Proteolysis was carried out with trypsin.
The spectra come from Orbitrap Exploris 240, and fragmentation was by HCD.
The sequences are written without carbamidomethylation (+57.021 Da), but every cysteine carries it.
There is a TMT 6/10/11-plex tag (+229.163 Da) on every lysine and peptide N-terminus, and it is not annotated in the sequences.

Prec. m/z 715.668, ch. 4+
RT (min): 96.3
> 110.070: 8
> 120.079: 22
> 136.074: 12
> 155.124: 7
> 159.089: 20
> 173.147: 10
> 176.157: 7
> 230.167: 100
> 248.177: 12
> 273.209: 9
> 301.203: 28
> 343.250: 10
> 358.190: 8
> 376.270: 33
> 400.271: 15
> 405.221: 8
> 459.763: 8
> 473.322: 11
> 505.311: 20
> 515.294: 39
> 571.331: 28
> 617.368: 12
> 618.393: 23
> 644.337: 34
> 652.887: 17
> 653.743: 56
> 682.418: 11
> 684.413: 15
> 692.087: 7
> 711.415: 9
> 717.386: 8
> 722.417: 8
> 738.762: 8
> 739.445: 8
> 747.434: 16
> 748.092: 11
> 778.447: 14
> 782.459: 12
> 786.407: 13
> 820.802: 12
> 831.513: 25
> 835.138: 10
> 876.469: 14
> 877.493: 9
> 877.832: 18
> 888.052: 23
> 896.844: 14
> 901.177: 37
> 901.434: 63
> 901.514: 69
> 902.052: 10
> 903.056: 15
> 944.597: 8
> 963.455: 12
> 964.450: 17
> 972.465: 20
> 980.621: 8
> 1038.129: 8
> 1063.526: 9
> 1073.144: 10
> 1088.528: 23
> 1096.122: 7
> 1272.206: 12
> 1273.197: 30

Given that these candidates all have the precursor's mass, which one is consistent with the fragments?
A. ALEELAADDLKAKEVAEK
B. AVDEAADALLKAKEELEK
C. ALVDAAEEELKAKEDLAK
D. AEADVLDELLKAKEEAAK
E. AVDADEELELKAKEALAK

Result: B, AVDEAADALLKAKEELEK. Count the b and y ions that match: 4 for A, 24 for B, 2 for C, 3 for D and 6 for E.

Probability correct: 0.99
Ions assigned: 230.167 cleaved tag, 273.209 a1, 301.203 b1, 376.270 y1, 400.271 b2, 505.311 y2, 515.294 b3, 617.368 y6++, 618.393 y3, 644.337 b4, 652.887 y7++, 653.743 y11+++, 692.087 y12+++, 711.415 precursor-NH3++++, 739.445 y14+++, 747.434 y4, 748.092 b15+++, 778.447 b11++, 782.459 y15+++, 786.407 b6, 820.802 y16+++, 831.513 y8++, 876.469 y5, 888.052 y9++, 901.434 b7, 944.597 y10++, 972.465 b8, 1073.144 y13++